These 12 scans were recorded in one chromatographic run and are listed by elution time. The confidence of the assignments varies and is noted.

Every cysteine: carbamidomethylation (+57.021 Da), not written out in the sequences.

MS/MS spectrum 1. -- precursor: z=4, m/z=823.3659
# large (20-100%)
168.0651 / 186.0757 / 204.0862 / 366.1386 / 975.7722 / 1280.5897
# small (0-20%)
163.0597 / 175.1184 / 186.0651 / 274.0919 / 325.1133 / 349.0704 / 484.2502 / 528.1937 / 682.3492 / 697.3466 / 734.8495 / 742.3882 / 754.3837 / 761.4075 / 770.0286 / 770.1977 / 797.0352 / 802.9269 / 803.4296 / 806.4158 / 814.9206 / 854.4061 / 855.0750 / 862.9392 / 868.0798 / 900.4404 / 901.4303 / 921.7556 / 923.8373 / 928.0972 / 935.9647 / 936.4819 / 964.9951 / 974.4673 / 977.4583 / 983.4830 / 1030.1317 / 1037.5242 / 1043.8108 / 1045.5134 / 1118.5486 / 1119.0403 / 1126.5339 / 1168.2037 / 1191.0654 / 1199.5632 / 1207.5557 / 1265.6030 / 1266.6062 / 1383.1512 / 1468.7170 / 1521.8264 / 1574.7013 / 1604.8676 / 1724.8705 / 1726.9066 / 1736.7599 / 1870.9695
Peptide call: KKPN[Glycan:HexNAc4Hex5Fuc1]ATAEPTPPDR (highly likely)
Modifications: an N-glycan of composition HexNAc4Hex5Fuc1 on N4; Calculated mass: 3289.4342 Da; Matched intensity: 66%
Peak assignments: 168.0651 HexNAc-2H2O oxonium, 175.1184 y(1), 186.0757 HexNAc-H2O oxonium, 204.0862 HexNAc oxonium, 366.1386 HexHexNAc oxonium, 484.2502 y(4), 528.1937 Hex2HexNAc oxonium, 682.3492 y(6), 697.3466 y(13)++, 761.4075 Y0++, 862.9392 Y1++, 935.9647 Y1+Fuc++, 983.4830 y(9), 1037.5242 Y2+Fuc++, 1045.5134 Y3++, 1126.5339 Y4++, 1207.5557 Y5++, 1265.6030 y(12), 1266.6062 y(12) 13C, 1724.8705 Y1

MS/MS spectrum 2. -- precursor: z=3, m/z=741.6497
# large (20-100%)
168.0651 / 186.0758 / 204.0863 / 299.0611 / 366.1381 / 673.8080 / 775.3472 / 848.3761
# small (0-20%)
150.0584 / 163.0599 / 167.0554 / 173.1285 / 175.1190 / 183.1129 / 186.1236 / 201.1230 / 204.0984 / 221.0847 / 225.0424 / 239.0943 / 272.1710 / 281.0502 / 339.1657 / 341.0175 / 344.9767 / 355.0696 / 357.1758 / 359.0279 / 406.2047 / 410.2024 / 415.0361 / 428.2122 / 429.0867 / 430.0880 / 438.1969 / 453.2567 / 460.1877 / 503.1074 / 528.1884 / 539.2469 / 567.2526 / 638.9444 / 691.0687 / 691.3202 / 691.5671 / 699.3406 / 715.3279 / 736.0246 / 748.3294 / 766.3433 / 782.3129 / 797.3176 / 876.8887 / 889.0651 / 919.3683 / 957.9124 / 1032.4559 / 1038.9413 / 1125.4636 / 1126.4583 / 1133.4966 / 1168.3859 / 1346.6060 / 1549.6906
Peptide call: N[Glycan:HexNAc2Hex2Fuc1]VTLHCTDGSSR (highly likely)
Modifications: an N-glycan of composition HexNAc2Hex2Fuc1 on N1; Calculated mass: 2221.9268 Da; Matched intensity: 63%
Peak assignments: 168.0651 HexNAc-2H2O oxonium, 173.1285 int(VT-CO), 175.1190 y(1), 183.1129 int(VT-H2O), 186.0758 HexNAc-H2O oxonium, 186.1236 a(2), 201.1230 int(VT), 204.0863 HexNAc oxonium, 366.1381 HexHexNAc oxonium, 406.2047 y(4), 460.1877 y(8)++, 528.1884 Hex2HexNAc oxonium, 567.2526 y(10)++, 638.9444 Y3+++, 673.8080 Y0++, 775.3472 Y1++, 782.3129 y(7), 848.3761 Y1+Fuc++, 876.8887 Y2++, 919.3683 y(8), 957.9124 Y3++, 1032.4559 y(9), 1038.9413 Y4++, 1133.4966 y(10), 1346.6060 Y0, 1549.6906 Y1

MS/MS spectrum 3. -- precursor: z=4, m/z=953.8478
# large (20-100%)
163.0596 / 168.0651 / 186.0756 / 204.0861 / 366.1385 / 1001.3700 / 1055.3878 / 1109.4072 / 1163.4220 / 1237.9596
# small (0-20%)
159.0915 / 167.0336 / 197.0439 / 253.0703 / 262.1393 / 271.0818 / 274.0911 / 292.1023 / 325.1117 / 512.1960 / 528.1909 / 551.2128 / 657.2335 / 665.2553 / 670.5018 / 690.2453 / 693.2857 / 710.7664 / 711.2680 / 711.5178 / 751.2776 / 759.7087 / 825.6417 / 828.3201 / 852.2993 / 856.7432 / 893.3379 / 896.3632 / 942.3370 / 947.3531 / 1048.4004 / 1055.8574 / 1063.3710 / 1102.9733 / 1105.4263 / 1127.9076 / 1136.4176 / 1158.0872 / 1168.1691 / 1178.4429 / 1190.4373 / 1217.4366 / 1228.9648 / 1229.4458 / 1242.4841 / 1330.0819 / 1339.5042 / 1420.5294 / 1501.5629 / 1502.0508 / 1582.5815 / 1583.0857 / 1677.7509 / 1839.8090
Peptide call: WGQNCSCHHGGYYNCEDK with an N-glycan of about 1541 Da, composition not settled (highly likely)
Peak assignments: 159.0915 Imm-W, 168.0651 HexNAc-2H2O oxonium, 186.0756 HexNAc-H2O oxonium, 204.0861 HexNAc oxonium, 262.1393 y(2), 366.1385 HexHexNAc oxonium, 528.1909 Hex2HexNAc oxonium, 551.2128 y(4), 665.2553 y(5), 710.7664 Y3++++, 751.2776 Y4++++, 825.6417 Y1+++, 828.3201 y(6), 893.3379 Y2+++, 942.3370 y(15)-NH3++, 947.3531 Y3+++, 1001.3700 Y4+++, 1048.4004 y(8), 1055.3878 Y5+++, 1063.3710 b(17)++, 1105.4263 y(9), 1136.4176 Y0++, 1237.9596 Y1++, 1242.4841 y(10), 1339.5042 Y2++, 1420.5294 Y3++, 1501.5629 Y4++, 1582.5815 Y5++, 1583.0857 Y5++ 13C

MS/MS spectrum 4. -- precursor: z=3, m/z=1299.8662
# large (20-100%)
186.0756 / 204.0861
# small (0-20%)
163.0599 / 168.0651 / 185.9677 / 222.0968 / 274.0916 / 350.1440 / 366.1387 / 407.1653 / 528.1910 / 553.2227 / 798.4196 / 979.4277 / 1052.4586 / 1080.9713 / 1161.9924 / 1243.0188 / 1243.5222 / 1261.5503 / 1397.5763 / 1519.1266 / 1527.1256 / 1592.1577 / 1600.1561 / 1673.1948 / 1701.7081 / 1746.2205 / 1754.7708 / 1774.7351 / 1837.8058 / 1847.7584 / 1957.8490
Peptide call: no peptide assigned

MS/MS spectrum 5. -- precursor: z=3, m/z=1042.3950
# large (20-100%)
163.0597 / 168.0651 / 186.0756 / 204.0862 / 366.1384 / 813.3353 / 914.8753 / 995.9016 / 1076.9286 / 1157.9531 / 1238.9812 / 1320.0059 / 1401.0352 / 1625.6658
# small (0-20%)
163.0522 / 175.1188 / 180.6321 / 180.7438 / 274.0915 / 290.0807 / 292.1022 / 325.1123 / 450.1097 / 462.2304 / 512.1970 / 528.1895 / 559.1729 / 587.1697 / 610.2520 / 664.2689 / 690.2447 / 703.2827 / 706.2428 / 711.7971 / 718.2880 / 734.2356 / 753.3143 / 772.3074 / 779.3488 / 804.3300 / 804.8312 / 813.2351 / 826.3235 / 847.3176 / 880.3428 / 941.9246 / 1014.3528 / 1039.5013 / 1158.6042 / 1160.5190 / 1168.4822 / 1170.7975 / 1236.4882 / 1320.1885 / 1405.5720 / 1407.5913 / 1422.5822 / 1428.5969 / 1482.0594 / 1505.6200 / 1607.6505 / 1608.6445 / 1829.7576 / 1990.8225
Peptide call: CECHFLNGTER with an N-glycan of about 1703 Da, composition not settled (highly likely)
Peak assignments: 168.0651 HexNAc-2H2O oxonium, 175.1188 y(1), 186.0756 HexNAc-H2O oxonium, 204.0862 HexNAc oxonium, 290.0807 b(2), 366.1384 HexHexNAc oxonium, 450.1097 b(3), 462.2304 y(4), 528.1895 Hex2HexNAc oxonium, 559.1729 a(4), 587.1697 b(4), 610.2520 Y2+++, 664.2689 Y3+++, 706.2428 a(5), 711.7971 Y0++, 718.2880 Y4+++, 734.2356 b(5), 772.3074 Y5+++, 813.3353 Y1++, 847.3176 b(6), 914.8753 Y2++, 995.9016 Y3++, 1076.9286 Y4++, 1157.9531 Y5++, 1422.5822 Y0, 1625.6658 Y1

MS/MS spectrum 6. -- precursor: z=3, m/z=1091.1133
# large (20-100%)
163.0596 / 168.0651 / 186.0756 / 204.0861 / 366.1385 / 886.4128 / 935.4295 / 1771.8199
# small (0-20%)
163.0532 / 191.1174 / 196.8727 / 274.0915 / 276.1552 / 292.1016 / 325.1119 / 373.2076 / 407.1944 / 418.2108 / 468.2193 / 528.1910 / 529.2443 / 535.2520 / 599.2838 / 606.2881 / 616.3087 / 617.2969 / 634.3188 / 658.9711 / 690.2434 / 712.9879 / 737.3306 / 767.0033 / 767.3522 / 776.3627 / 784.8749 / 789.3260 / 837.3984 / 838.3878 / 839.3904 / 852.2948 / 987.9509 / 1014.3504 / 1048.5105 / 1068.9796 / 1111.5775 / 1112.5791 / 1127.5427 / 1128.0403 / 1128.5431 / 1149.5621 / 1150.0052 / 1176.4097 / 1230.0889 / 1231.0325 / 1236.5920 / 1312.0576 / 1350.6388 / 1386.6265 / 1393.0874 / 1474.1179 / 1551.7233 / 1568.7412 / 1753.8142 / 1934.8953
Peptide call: AFNSTLPTMAQMEK carrying about 1703 Da of N-glycan of unsettled composition (highly likely)
Peak assignments: 168.0651 HexNAc-2H2O oxonium, 186.0756 HexNAc-H2O oxonium, 191.1174 a(2), 204.0861 HexNAc oxonium, 276.1552 y(2), 366.1385 HexHexNAc oxonium, 407.1944 y(3), 468.2193 y(8)++, 528.1910 Hex2HexNAc oxonium, 529.2443 int(PTMAQ), 535.2520 y(4), 606.2881 y(5), 616.3087 b(6)-H2O, 617.2969 b(6)-NH3, 634.3188 b(6), 658.9711 Y2+++, 712.9879 Y3+++, 737.3306 y(6), 767.0033 Y4+++, 784.8749 Y0++, 886.4128 Y1++, 935.4295 y(8), 987.9509 Y2++, 1048.5105 y(9), 1068.9796 Y3++, 1149.5621 y(10), 1150.0052 Y4++, 1231.0325 Y5++, 1236.5920 y(11), 1350.6388 y(12), 1568.7412 Y0, 1771.8199 Y1

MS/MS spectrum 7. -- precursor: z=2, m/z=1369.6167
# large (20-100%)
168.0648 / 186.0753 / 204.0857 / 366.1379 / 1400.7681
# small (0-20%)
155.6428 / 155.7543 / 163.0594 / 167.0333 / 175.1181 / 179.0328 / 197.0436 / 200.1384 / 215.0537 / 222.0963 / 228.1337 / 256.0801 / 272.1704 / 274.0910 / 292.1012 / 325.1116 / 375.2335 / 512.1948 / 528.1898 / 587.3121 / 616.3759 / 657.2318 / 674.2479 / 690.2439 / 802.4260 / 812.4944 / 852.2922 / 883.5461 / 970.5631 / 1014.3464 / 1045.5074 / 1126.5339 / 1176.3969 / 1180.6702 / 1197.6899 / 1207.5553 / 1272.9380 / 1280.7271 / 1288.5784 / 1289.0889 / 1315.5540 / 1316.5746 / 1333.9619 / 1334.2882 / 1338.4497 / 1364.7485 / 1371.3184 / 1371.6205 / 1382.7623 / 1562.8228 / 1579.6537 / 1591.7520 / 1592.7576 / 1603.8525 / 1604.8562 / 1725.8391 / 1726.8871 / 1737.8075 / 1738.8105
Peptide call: NLSAPVTLNLR, glycosylated (about 1541 Da of glycan, composition uncertain) (highly likely)
Peak assignments: 168.0648 HexNAc-2H2O oxonium, 175.1181 y(1), 186.0753 HexNAc-H2O oxonium, 200.1384 a(2), 204.0857 HexNAc oxonium, 228.1337 b(2), 366.1379 HexHexNAc oxonium, 528.1898 Hex2HexNAc oxonium, 616.3759 y(5), 802.4260 Y2++, 812.4944 y(7), 970.5631 y(9), 1045.5074 Y5++, 1197.6899 Y0, 1400.7681 Y1, 1603.8525 Y2, 1604.8562 Y2 13C

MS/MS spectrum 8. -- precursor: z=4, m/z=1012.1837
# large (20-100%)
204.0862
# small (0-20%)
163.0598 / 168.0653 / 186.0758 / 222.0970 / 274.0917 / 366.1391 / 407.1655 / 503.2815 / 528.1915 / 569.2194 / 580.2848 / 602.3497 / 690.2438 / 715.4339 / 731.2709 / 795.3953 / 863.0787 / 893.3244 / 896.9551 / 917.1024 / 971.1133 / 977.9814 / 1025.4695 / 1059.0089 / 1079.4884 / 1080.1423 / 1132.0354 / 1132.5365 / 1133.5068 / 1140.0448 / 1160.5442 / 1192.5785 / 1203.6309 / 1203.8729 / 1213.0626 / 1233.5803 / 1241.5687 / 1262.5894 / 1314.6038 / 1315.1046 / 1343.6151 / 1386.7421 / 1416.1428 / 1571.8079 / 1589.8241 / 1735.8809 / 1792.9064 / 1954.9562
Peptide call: EVNDTLLVNELK plus an N-glycan near 2659 Da; its composition is open (highly likely)
Peak assignments: 168.0653 HexNAc-2H2O oxonium, 186.0758 HexNAc-H2O oxonium, 204.0862 HexNAc oxonium, 274.0917 NeuAc-H2O oxonium, 366.1391 HexHexNAc oxonium, 503.2815 y(4), 528.1915 Hex2HexNAc oxonium, 602.3497 y(5), 715.4339 y(6), 896.9551 Y2++, 977.9814 Y3++, 1059.0089 Y4++, 1140.0448 Y5++, 1386.7421 Y0, 1589.8241 Y1, 1735.8809 Y1+Fuc, 1792.9064 Y2, 1954.9562 Y3

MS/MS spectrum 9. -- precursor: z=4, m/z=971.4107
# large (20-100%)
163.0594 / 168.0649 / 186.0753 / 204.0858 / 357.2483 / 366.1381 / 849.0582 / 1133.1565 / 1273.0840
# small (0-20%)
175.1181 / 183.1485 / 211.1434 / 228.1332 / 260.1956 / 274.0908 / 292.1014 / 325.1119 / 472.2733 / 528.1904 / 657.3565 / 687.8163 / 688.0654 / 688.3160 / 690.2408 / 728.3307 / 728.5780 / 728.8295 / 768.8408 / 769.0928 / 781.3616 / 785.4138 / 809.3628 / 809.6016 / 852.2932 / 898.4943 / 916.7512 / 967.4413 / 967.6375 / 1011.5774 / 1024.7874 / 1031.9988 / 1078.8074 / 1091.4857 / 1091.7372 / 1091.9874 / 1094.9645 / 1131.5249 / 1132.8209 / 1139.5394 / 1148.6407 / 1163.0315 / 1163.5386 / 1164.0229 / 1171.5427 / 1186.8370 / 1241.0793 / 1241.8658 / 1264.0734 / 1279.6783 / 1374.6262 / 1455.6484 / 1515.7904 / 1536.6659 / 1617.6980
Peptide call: YGNM[Oxidation]TEDHVMHLLQNADPLK with an N-glycan of about 1541 Da, composition not settled (highly likely)
Peak assignments: 168.0649 HexNAc-2H2O oxonium, 183.1485 int(PL-CO), 186.0753 HexNAc-H2O oxonium, 204.0858 HexNAc oxonium, 211.1434 int(PL), 260.1956 y(2), 357.2483 y(3), 366.1381 HexHexNAc oxonium, 472.2733 y(4), 528.1904 Hex2HexNAc oxonium, 657.3565 y(6), 687.8163 Y2++++, 688.0654 Y2++++ 13C, 688.3160 Y2++++ 13C2, 728.3307 Y3++++, 728.5780 Y3++++ 13C, 728.8295 Y3++++ 13C2, 768.8408 Y4++++, 769.0928 Y4++++ 13C, 781.3616 Y0+++, 785.4138 y(7), 809.3628 Y5++++, 849.0582 Y1+++, 898.4943 y(8), 916.7512 Y2+++, 1011.5774 y(9), 1024.7874 Y4+++, 1078.8074 Y5+++, 1148.6407 y(10), 1171.5427 Y0++, 1273.0840 Y1++, 1279.6783 y(11), 1374.6262 Y2++, 1455.6484 Y3++, 1515.7904 y(13), 1536.6659 Y4++, 1617.6980 Y5++

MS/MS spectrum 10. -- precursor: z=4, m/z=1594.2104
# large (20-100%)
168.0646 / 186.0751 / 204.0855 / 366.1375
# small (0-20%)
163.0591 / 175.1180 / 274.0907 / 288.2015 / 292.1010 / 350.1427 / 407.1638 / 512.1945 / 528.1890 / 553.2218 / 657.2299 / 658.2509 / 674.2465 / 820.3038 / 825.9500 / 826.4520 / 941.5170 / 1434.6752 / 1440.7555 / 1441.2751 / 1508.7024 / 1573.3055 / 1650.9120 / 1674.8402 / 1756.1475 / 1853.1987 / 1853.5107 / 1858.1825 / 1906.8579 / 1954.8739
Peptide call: no reliable match

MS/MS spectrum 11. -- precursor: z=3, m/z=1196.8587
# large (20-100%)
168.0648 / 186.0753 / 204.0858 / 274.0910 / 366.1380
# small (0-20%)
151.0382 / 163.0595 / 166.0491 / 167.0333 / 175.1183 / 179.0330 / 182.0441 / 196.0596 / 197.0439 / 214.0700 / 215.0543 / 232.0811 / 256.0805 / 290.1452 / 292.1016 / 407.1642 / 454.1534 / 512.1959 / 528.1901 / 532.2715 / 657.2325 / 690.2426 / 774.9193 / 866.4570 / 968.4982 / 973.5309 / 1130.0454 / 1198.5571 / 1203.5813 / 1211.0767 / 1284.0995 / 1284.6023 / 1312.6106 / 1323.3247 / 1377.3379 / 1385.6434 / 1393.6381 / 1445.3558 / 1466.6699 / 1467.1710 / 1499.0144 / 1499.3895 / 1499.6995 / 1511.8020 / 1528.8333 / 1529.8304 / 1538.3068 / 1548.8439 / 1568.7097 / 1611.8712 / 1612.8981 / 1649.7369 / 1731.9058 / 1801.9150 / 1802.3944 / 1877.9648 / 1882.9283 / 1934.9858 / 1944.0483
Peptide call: LGALN[Glycan:HexNAc4Hex5Fuc1NeuAc1]SSLQLLEDR (highly likely)
Modifications: an N-glycan of composition HexNAc4Hex5Fuc1NeuAc1 on N5; Calculated mass: 3587.5606 Da; Matched intensity: 75%
Peak assignments: 168.0648 HexNAc-2H2O oxonium, 175.1183 y(1), 186.0753 HexNAc-H2O oxonium, 204.0858 HexNAc oxonium, 274.0910 NeuAc-H2O oxonium, 290.1452 y(2), 292.1016 NeuAc oxonium, 366.1380 HexHexNAc oxonium, 512.1959 HexHexNAcFuc oxonium, 528.1901 Hex2HexNAc oxonium, 532.2715 y(4), 657.2325 HexHexNAcNeuAc oxonium, 866.4570 b(9)-H2O, 973.5309 y(8), 1130.0454 Y4++, 1211.0767 Y5++, 1528.8333 Y0, 1529.8304 Y0 13C, 1731.9058 Y1, 1877.9648 Y1+Fuc, 1934.9858 Y2

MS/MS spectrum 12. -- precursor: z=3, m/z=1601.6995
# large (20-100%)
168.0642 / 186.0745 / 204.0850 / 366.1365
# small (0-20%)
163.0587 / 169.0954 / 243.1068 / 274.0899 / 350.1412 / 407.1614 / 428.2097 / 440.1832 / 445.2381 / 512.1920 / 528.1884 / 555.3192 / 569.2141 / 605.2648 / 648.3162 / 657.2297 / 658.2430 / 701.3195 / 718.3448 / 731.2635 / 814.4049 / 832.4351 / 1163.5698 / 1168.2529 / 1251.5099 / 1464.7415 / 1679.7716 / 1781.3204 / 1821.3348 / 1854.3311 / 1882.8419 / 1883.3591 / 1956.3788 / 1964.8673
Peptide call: unassigned

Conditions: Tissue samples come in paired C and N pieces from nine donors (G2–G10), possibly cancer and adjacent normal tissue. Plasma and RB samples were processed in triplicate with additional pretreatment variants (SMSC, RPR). Cleavage enzyme: trypsin. The experiment used HCD for fragmentation.